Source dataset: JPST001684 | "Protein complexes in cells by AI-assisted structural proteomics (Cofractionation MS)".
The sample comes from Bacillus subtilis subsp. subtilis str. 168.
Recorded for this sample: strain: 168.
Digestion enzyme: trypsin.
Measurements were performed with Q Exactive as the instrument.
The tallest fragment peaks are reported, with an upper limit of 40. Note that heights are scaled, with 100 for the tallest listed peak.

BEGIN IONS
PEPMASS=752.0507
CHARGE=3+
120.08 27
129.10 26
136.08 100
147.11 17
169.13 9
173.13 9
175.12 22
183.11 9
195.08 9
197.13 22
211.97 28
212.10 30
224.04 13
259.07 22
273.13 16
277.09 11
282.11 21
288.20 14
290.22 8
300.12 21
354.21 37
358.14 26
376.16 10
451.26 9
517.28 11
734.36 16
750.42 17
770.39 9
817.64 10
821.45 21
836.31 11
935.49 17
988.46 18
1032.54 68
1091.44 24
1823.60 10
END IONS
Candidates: {"KAIDENVTSYTPNAGYLELR": "probable"}
Formula: C99H156N26O34
Backbone bonds with an ion: 7 of 19
Protein match: Probable N-acetyl-LL-diaminopimelate aminotransferase (dapX, P16524)
Protein positions: 52-71
Organism: Bacillus subtilis
Residues whose order the peaks leave open: K1-V7, T8-T11, G15-E18
Assignments: 136.08 [immonium Y]; 1032.54 [y9]; 175.12 [y1]; 821.45 [y7]; 935.49 [y8]; 750.42 [y6]; 734.36 [y13-NH3++]; 288.20 [y2]; 183.11 [b2-NH3]; 770.39 [b7]